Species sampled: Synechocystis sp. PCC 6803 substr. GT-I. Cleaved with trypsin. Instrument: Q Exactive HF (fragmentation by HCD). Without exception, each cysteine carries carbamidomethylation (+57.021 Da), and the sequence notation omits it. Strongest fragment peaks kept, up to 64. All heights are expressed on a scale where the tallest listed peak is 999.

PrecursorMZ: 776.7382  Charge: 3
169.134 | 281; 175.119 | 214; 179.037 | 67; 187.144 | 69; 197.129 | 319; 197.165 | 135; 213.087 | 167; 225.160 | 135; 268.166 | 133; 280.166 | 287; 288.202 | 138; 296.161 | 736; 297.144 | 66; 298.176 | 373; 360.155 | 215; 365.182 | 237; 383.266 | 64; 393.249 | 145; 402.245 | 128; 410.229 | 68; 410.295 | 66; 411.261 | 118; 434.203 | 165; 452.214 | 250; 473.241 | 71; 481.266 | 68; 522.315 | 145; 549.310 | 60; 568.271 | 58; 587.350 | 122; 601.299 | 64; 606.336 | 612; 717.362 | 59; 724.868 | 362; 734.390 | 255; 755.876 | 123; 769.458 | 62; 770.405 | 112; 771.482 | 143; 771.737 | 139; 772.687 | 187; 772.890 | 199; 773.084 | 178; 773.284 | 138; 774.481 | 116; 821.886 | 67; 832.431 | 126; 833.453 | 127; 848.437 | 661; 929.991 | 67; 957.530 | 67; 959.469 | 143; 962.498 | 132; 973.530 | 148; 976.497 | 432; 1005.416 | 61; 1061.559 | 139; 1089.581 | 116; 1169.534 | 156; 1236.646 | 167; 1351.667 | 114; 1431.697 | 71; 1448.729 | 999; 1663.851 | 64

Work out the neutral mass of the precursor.
The neutral mass is 2327.193 Da, from (m/z − 1.00728) × 3.

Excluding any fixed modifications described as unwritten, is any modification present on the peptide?
Yes, specifically cyclisation to pyroglutamate on the N-terminus.

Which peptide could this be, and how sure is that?
[Gln->pyro-Glu]-QIASSPVTLPDFLQNQGFNLR (secure)

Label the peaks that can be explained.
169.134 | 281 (?); 175.119 | 214 (y(1)); 179.037 | 67 (?); 187.144 | 69 (?); 197.129 | 319 (a(2)); 197.165 | 135 (?); 213.087 | 167 (int. PD); 225.160 | 135 (?); 268.166 | 133 (a(3)); 280.166 | 287 (int. PVT-H2O); 288.202 | 138 (y(2)); 296.161 | 736 (b(3)); 297.144 | 66 (?); 298.176 | 373 (int. PVT); 360.155 | 215 (int. PDF); 365.182 | 237 (b(4)-H2O); 383.266 | 64 (?); 393.249 | 145 (?); 402.245 | 128 (y(3)); 410.229 | 68 (?); 410.295 | 66 (?); 411.261 | 118 (int. PVTL); 434.203 | 165 (?); 452.214 | 250 (b(5)-H2O); 473.241 | 71 (int. LPDF); 481.266 | 68 (?); 522.315 | 145 (?); 549.310 | 60 (y(4)); 568.271 | 58 (?); 587.350 | 122 (?); 601.299 | 64 (int. PDFLQ); 606.336 | 612 (y(5)); 717.362 | 59 (y(6)-NH3); 724.868 | 362 (y(12) 2+); 734.390 | 255 (y(6)); 755.876 | 123 (?); 769.458 | 62 (?); 770.405 | 112 (?); 771.482 | 143 (?); 771.737 | 139 (?); 772.687 | 187 (?); 772.890 | 199 (y(13)-NH3 2+); 773.084 | 178 (?); 773.284 | 138 (?); 774.481 | 116 (?); 821.886 | 67 (?); 832.431 | 126 (?); 833.453 | 127 (?); 848.437 | 661 (y(7)); 929.991 | 67 (y(16) 2+); 957.530 | 67 (?); 959.469 | 143 (y(8)-NH3); 962.498 | 132 (?); 973.530 | 148 (?); 976.497 | 432 (y(8)); 1005.416 | 61 (?); 1061.559 | 139 (?); 1089.581 | 116 (y(9)); 1169.534 | 156 (?); 1236.646 | 167 (y(10)); 1351.667 | 114 (y(11)); 1431.697 | 71 (y(12)-NH3); 1448.729 | 999 (y(12)); 1663.851 | 64 (?)

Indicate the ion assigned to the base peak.
The ion y(12) gives the peak at m/z 1448.729; it corresponds to the last 12 residues (PDFLQNQGFNLR), charge 1+.

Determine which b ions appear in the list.
b3.